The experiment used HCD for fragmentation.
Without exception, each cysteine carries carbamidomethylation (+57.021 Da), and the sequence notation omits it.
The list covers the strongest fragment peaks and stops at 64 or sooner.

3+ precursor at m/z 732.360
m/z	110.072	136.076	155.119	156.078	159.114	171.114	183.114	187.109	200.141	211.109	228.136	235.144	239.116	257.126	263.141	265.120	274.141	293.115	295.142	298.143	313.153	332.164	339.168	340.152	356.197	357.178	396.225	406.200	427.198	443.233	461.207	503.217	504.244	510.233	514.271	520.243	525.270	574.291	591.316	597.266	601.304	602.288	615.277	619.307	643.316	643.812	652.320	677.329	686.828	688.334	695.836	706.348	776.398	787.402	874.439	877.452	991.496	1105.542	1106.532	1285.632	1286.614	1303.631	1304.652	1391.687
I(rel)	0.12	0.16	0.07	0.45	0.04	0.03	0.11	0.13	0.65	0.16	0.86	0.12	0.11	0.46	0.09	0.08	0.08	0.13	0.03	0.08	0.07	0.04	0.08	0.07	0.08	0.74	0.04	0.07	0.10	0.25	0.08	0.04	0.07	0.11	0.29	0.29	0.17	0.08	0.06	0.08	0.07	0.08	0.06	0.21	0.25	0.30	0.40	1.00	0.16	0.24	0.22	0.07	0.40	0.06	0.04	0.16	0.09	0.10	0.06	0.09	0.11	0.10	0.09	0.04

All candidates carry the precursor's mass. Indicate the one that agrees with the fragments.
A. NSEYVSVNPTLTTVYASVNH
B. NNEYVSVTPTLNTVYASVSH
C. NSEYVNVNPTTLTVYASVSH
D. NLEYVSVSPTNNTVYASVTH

The answer is D, NLEYVSVSPTNNTVYASVTH.

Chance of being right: 99%
Fragment matches:
y1 156.078
y2 257.126
y3 356.197
y4 443.233
y5 514.271
y6 677.329
y6(2+) 339.168
y7 776.398
y8 877.452
y9 991.496
y10 1105.542
y12 1303.631
y12(2+) 652.320
y13(2+) 695.836
b2 228.136
b3 357.178
b4 520.243
b5 619.307
b6 706.348
y2-18 239.116
y12-18 1285.632
y12-17 1286.614
y12-18(2+) 643.316
y12-17(2+) 643.812
y13-18(2+) 686.828
b2-17 211.109
b3-17 340.152
b4-17 503.217
b5-18 601.304
b5-17 602.288
b6-18 688.334
b7-18 787.402
b8-18 874.439
a2 200.141
a5 591.316
int(VS-28) 159.114
int(VS) 187.109
int(YV-28) 235.144
int(YV) 263.141
int(EY-28) 265.120
int(SVS) 274.141
int(EY) 293.115
int(PTN-18) 295.142
int(PTN) 313.153
int(LEY) 406.200
int(PTNN) 427.198
imm(H) 110.072
imm(Y) 136.076